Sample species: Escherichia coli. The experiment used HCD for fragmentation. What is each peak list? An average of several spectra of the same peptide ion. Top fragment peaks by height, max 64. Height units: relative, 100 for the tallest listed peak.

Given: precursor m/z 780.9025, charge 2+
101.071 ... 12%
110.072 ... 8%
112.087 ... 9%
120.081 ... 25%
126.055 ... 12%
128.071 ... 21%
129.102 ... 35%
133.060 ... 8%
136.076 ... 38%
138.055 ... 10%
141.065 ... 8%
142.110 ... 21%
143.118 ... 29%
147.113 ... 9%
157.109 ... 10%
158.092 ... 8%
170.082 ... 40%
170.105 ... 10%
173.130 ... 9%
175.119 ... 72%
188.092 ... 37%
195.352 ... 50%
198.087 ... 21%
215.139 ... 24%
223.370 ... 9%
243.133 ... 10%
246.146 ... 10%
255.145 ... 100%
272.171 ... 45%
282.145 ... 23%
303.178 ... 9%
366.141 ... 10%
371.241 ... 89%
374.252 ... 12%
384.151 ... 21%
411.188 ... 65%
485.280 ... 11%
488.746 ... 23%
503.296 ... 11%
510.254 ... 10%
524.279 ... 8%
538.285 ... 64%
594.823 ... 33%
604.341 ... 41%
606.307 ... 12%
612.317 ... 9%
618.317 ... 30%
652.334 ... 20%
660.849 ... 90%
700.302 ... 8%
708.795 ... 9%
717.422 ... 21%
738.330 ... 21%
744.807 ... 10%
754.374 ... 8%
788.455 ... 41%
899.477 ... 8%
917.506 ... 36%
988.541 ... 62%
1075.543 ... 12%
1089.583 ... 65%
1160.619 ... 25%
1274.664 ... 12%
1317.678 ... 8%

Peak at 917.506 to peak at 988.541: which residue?
Gap of 71.035 observed, consistent with residue mass 71.037 for alanine (A).

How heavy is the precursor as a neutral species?
Computed: 1559.790 Da. Method: (m/z − 1.00728) × 2.

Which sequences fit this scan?
GTGANATAEAISLTQR
Confidence: 0.99
Alternative assignments: nothing close

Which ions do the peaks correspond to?
175.119 [y1], 303.178 [y2], 604.341 [y5], 717.422 [y6], 788.455 [y7], 917.506 [y8], 988.541 [y9], 1089.583 [y10], 1160.619 [y11], 1274.664 [y12], 157.109 [y1-H2O], 158.092 [y1-NH3], 899.477 [y8-H2O], 141.065 [b2-H2O], 198.087 [b3-H2O], 384.151 [b5-NH3], 101.071 [immonium Q], 112.087 [immonium R-NH3]

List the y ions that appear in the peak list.
y1, y2, y5, y6, y7, y8, y9, y10, y11 and y12.